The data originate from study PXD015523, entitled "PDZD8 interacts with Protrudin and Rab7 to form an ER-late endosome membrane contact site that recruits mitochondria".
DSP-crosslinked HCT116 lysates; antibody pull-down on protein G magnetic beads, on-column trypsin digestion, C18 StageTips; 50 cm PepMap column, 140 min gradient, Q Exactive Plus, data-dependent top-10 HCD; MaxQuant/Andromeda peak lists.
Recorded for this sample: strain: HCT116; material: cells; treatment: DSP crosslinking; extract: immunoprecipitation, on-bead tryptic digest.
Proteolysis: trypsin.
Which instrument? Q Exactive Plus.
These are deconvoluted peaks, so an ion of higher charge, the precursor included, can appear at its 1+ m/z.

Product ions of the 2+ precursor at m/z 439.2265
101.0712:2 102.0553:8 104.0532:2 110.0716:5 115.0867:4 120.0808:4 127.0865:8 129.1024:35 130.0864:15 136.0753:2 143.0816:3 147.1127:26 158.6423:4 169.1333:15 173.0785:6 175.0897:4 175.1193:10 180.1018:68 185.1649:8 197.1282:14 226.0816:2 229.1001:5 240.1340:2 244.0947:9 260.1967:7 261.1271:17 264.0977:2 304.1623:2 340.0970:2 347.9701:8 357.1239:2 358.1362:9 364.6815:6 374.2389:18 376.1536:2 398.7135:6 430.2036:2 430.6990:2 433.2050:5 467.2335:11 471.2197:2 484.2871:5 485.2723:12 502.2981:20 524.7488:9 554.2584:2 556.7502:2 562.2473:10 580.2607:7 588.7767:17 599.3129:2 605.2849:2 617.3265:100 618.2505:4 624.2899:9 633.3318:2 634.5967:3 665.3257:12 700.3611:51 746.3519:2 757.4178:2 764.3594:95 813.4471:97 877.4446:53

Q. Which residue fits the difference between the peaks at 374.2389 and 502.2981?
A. They sit 128.0592 apart, and that matches glutamine (Q) (residue mass 128.0586).

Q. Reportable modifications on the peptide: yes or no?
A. Yes (oxidation on M2).

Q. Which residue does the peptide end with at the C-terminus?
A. Lysine, i.e. K.

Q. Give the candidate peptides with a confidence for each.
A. LM(ox)DQNLK
Chance of being right: 99%
Other candidates: none in contention

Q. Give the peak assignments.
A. 101.0712 is Imm-Q, 104.0532 is Imm-M, 129.1024 is y1-H2O, 130.0864 is y1-NH3, 147.1127 is y1, 197.1282 is b2-CH4SO, 260.1967 is y2, 261.1271 is b2, 358.1362 is int(DQN), 374.2389 is y3, 376.1536 is b3, 471.2197 is int(DQNL), 484.2871 is y4-H2O, 485.2723 is y4-NH3, 502.2981 is y4, 554.2584 is b5-CH4SO, 599.3129 is y5-H2O, 617.3265 is y5, 618.2505 is b5, 700.3611 is y6-CH4SO, 746.3519 is y6-H2O, 764.3594 is y6, 877.4446 is precursor

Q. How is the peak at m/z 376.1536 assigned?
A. The peak at m/z 376.1536 belongs to b3, i.e. the first 3 residues (LMD), charge 1+.